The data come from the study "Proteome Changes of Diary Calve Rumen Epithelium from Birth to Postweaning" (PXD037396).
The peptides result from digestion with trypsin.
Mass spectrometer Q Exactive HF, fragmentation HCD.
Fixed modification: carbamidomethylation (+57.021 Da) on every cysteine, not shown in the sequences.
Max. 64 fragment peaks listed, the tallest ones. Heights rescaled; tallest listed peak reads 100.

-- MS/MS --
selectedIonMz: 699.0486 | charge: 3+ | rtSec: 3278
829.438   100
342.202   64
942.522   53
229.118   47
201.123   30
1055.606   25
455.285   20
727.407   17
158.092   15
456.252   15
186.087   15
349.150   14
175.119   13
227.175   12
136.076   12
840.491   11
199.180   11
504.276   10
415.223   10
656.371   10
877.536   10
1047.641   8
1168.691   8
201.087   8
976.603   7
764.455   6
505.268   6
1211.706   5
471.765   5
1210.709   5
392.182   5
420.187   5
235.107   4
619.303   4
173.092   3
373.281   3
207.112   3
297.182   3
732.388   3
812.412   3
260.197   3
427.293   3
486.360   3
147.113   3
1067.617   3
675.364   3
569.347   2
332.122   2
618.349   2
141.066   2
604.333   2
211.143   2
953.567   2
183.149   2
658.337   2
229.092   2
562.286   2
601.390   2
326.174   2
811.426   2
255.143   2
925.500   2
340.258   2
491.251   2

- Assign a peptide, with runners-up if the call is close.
  AEITTAALDAANLLASIPSPR (99%)

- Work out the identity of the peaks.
  175.119 -> y1; 456.252 -> y4; 569.347 -> y5; 656.371 -> y6; 727.407 -> y7; 840.491 -> y8; 953.567 -> y9; 1067.617 -> y10; 201.087 -> b2; 415.223 -> b4; 658.337 -> b7; 158.092 -> y1-NH3; 255.143 -> y2-NH3; 173.092 -> a2
Probably mixed in: DILILPLDLTDR (2+), giving 229.118 -> b2; 342.202 -> b3; 455.285 -> b4; 504.276 -> y4; 619.303 -> y5; 732.388 -> y6; 829.438 -> y7; 942.522 -> y8; 1055.606 -> y9; 1168.691 -> y10